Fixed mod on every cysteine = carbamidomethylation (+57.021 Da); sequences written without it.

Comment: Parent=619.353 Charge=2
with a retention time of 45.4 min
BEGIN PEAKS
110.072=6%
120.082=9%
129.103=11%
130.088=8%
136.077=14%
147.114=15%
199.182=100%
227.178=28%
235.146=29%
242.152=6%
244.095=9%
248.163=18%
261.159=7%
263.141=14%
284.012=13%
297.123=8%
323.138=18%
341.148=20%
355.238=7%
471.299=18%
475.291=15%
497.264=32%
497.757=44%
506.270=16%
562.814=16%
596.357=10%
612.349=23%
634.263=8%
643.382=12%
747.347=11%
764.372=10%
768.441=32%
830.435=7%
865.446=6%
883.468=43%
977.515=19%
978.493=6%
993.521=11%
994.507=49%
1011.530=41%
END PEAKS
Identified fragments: 147.11 [y1 +K], 248.16 [y2 +T], 475.29 [y4 +NI], 612.35 [y5 +H], 768.44 [y7 +GV], 883.47 [y8 +D], 1011.53 [y9 +Q], 506.27 [y9++], 562.81 [y10++ +I], 227.18 [b2 +II], 355.24 [b3 +Q], 129.10 [y1-H2O], 130.09 [y1-NH3], 993.52 [y9-H2O], 994.51 [y9-NH3], 497.26 [y9-H2O++], 497.76 [y9-NH3++], 199.18 [a2], 242.15 [internal IQ], 244.10 [internal QD], 110.07 [Imm-H]
Best hit: IIQDGVHNITK
Conf.: 99%
Mods: none; Share of listed intensity explained: 69%; Cleavages seen: 8 of 10; Source protein: ATP-dependent RNA helicase SUPV3L1, mitochondrial (SUPV3L1, Q8IYB8); Protein positions: 665-675; Protein's organism: Homo sapiens; Neutral mass: 1236.691 Da; Order not shown by the fragments: G5-V6, N8-I9

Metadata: Biological source: Homo sapiens. Note that fragmentation was by HCD.